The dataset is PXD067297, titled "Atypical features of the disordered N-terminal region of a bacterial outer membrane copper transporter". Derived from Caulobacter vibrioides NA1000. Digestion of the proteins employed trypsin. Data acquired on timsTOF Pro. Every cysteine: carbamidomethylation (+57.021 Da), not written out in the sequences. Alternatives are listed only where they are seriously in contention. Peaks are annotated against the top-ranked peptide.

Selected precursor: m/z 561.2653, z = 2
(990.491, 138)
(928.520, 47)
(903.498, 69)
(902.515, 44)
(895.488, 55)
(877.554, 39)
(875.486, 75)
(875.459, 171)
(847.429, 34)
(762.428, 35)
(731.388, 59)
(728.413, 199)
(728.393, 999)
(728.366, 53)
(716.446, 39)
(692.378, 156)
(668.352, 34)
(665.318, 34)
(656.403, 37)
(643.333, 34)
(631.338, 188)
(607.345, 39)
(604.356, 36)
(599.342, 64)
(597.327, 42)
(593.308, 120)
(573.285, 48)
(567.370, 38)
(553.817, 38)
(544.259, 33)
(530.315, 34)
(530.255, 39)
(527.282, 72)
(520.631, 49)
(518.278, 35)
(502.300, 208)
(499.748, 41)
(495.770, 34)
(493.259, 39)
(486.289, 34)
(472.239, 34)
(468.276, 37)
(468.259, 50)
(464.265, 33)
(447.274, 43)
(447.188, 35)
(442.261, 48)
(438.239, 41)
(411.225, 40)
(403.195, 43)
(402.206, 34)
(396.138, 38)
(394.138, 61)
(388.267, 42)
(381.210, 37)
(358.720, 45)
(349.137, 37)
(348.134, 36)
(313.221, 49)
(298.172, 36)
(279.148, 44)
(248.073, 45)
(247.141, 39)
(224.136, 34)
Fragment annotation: 502.30: y4, 631.34: y5 +E, 728.39: y6 +P, 875.46: y7 +F, 438.24: y7²⁺, 990.49: y8 +D, 394.14: b3 +MDF
Plausible peptides:
  MDFPEDLVR (0.99)
Monoisotopic mass: 1120.5223 Da | Precursor mass error: -5.6 ppm | Matched intensity: 40% | Bond coverage: 5 of 8 | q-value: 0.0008 | Source protein: Nucleotidyltransferase family protein (CCNA_01210, A0A0H3C7D9) | Residues: 229-237 | Species: Caulobacter vibrioides | Measured neutral mass: 1120.516 Da | Termini: one end was not made by the enzyme | Residues whose order the peaks leave open: D6-R9